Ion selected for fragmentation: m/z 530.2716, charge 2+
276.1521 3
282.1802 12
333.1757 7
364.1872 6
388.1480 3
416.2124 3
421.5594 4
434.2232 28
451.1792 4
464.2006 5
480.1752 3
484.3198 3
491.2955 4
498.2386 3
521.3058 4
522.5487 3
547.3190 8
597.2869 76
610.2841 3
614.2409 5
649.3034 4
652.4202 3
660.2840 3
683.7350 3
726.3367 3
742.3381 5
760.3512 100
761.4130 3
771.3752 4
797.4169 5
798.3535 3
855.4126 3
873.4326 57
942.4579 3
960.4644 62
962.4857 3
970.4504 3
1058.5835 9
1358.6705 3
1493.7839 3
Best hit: VSLYYTGEK
Chance of being right: 99%
Close rivals: none in contention
Modifications: none; Molecular formula: C49H74N10O16; Monoisotopic mass: 1058.5284 Da; Share of listed intensity explained: 78%; Cleavages seen: 7 of 8; Observed mass: 1058.529 Da; Residues the ladder does not order: E8-K9
Assignments: 276.1521 y2; 333.1757 y3; 434.2232 y4; 597.2869 y5; 760.3512 y6; 873.4326 y7; 960.4644 y8; 416.2124 y4-H2O; 742.3381 y6-H2O; 942.4579 y8-H2O; 282.1802 b3-H2O; 364.1872 internal SLY; 451.1792 internal YTGE

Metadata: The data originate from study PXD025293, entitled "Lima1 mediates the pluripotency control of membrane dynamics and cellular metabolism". Organism of origin: Mus musculus. The sample: treatment: proximity-dependent biotinylation of Lima1 interactors; extract: anti-biotin antibody enrichment of biotinylated peptides. Proteolysis was carried out with trypsin. Instrument of acquisition: timsTOF Pro. Where isotope peaks gave a fragment's charge, it was converted to its singly charged m/z.